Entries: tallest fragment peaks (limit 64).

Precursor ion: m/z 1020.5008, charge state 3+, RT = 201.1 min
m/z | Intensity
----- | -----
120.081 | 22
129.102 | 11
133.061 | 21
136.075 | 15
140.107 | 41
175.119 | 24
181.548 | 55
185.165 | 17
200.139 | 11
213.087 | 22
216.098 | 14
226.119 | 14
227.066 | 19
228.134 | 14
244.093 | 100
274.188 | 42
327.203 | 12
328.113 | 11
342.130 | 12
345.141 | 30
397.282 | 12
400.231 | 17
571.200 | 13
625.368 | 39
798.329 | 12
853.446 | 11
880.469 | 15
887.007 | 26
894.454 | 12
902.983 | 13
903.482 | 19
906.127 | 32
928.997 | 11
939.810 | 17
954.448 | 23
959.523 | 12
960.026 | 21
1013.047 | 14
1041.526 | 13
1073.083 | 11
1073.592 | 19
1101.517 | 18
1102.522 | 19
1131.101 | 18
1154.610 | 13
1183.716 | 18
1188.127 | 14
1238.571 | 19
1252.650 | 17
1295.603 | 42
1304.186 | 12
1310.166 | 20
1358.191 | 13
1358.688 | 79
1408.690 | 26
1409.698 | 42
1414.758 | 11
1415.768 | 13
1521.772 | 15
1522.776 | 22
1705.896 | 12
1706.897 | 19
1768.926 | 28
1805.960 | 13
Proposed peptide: DQTPDENDQVIVK(prop)IIGHFYASQMAQR (prob. 90%)
Formula: C133H207N37O44S | Theoretical neutral mass: 3058.4818 Da | Error: -0.4 ppm | Cleavages seen: 13 of 25 | Protein match: Insulin-like growth factor 2 mRNA-binding protein 1 (IGF2BP1, Q9NZI8) | Protein positions: 526-551 | Precursor neutral mass: 3058.481 Da | Residues the ladder does not order: D1-Q2, P4-D8, Q9-V10, Y19-Q25
Matched peaks: 120.081 (immonium F); 136.075 (immonium Y); 175.119 (y1); 216.098 (a2); 227.066 (b2-NH3); 244.093 (b2); 328.113 (b3-NH3); 342.130 (internal-PDE); 345.141 (b3); 397.282 (internal-IVK(prop)); 571.200 (internal-PDEND); 853.446 (y14^2); 894.454 (y15-NH3^2); 902.983 (y15^2); 903.482 (y15^2 iso1); 954.448 (y8); 959.523 (y16^2); 960.026 (y16^2 iso1); 1073.083 (y18^2); 1073.592 (y18^2 iso1); 1101.517 (y9); 1102.522 (y9 iso1); 1238.571 (y10); 1295.603 (y11); 1358.191 (y23^2); 1408.690 (y12); 1409.698 (y12 iso1); 1521.772 (y13); 1522.776 (y13 iso1); 1705.896 (y14); 1706.897 (y14 iso1)

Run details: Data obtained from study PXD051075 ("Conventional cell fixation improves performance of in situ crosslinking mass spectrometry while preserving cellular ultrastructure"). The study's record names Escherichia coli and Homo sapiens. The sample: strain: A549; material: cells; treatment: 4% formaldehyde fixation; dose: 1 mM labeling reagent; time: 30 min labeling; medium: Ham's F-12K with 10% FBS. Protease used: trypsin. The peptide ions were fragmented by HCD; the mass spectrometer was Orbitrap Eclipse.